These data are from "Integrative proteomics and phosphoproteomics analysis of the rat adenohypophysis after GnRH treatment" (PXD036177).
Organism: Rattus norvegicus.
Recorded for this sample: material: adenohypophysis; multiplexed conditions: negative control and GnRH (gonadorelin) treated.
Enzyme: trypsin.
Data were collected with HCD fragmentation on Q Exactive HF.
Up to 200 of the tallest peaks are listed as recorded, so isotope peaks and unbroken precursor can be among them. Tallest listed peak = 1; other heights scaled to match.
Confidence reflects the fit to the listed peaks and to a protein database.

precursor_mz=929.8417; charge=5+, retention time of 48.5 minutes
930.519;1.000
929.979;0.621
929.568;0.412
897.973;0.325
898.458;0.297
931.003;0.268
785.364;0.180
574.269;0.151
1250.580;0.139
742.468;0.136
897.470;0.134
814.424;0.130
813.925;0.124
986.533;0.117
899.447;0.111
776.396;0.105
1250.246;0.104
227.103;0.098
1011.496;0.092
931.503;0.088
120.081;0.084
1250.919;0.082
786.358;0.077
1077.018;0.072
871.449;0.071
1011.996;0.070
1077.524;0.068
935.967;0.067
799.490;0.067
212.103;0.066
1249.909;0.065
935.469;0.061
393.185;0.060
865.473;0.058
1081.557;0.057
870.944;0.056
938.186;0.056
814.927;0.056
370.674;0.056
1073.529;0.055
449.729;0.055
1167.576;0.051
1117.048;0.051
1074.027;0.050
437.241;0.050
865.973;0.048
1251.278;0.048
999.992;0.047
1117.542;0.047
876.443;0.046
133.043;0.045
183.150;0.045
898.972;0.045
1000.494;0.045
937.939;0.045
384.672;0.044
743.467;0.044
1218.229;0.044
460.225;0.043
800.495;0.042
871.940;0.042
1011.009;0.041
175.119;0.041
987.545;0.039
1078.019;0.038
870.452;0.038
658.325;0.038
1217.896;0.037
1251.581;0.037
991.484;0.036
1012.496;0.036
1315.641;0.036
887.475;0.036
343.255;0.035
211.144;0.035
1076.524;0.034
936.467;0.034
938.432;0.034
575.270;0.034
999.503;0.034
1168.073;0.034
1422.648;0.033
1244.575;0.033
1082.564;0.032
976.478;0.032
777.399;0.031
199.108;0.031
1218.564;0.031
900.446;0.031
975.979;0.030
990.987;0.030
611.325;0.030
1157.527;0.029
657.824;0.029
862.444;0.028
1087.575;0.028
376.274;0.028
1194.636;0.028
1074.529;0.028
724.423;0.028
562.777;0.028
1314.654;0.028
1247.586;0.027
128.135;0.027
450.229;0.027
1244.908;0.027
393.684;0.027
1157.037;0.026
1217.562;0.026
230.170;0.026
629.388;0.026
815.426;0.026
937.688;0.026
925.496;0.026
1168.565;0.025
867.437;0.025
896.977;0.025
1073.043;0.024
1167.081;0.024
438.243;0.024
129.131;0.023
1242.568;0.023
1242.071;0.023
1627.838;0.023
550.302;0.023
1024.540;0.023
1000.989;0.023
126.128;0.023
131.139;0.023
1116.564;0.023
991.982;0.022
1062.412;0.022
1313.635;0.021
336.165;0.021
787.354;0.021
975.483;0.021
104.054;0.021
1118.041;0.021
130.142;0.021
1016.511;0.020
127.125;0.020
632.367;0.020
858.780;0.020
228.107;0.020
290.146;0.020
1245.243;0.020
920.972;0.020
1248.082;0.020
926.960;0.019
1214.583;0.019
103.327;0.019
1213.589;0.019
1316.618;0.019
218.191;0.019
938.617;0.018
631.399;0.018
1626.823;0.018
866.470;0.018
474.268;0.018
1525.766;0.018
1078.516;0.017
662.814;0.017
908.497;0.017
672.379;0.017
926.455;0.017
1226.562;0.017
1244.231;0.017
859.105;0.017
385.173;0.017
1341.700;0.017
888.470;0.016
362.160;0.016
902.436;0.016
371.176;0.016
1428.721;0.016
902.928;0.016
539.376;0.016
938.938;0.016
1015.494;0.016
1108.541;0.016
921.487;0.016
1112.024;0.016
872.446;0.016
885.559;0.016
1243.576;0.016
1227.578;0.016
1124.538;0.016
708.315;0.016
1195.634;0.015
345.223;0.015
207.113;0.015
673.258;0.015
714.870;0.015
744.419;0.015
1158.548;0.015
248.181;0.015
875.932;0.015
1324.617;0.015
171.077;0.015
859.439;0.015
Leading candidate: (+229.16)-DDNPNLPPFQRPEAEAMC(+57.02)TSFQ(+0.98)ENPTSFLGHYLHEVAR (confidence 45%); (+229.16)-DDNPNLPPFQRPEAEAMC(+57.02)TSFQEN(+0.98)PTSFLGHYLHEVAR (confidence 25%); (+229.16)-DDNPNLPPFQ(+0.98)RPEAEAMC(+57.02)TSFQENPTSFLGHYLHEVAR (confidence 20%)
Protein match: Albumin (Alb, P02770)
Location: 131-168
Observed mass: 4644.172 Da
Annotated peaks under the best match: 898.458 (b6); 785.364 (b5); 574.269 (b3); 1250.580 (y32^3 13C2); 814.424 (y14^2 13C); 813.925 (y14^2); 1250.246 (y32^3 13C); 120.081 (imm. F); 1250.919 (y32^3 13C3); 1077.018 (b17^2 13C); 871.449 (y15^2 13C); 1077.524 (b17^2 13C2); 935.967 (y16^2 13C); 1249.909 (y32^3); 935.469 (y16^2); 1081.557 (y9); 870.944 (y15^2); 814.927 (y14^2 13C2); 1073.529 (y18^2); 1167.576 (y20^2); 1117.048 (y19^2); 1074.027 (y18^2 13C); 999.992 (y17^2); 1117.542 (y19^2 13C); 133.043 (imm. C(cam)); 1000.494 (y17^2 13C); 1218.229 (y31^3 13C2); 460.225 (b2); 1011.009 (b16^2); 175.119 (y1); 1078.019 (b17^2 13C3); 870.452 (y7-NH3); 1217.896 (y31^3 13C); 991.484 (y17-H2O^2 13C); 887.475 (y7); 1076.524 (b17^2); 936.467 (y16^2 13C2); 575.270 (b3 13C); 1168.073 (y20^2 13C); 1082.564 (y9 13C); 976.478 (b15^2 13C2); 1218.564 (y31^3 13C3); 975.979 (b15^2 13C); 990.987 (y17-H2O^2); 611.325 (y5); 862.444 (y15-NH3^2); 1194.636 (y10); 1074.529 (y18^2 13C2); 724.423 (y6); 1247.586 (y21^2); 128.135 (reporter); 1217.562 (y31^3); 230.170 (cleaved tag); 815.426 (y14^2 13C3); 1168.565 (y20^2 13C2); 129.131 (reporter); 1242.568 (b20-NH3^2 13C); 1242.071 (b20-NH3^2); 1627.838 (y14 13C); 1024.540 (y8); 1000.989 (y17^2 13C2); 126.128 (reporter); 131.139 (reporter); 991.982 (y17-H2O^2 13C2); 975.483 (b15^2); 104.054 (imm. M); 1118.041 (y19^2 13C2); 130.142 (reporter); 127.125 (reporter); 1248.082 (y21^2 13C); 1626.823 (y14); 474.268 (y4); 926.455 (parent-NH3^5); 1341.700 (y11); 902.436 (b14-NH3^2); 1428.721 (y12); 1108.541 (y19-NH3^2); 1195.634 (y10 13C); 345.223 (y3); 714.870 (y12^2); 1158.548 (y20-H2O^2)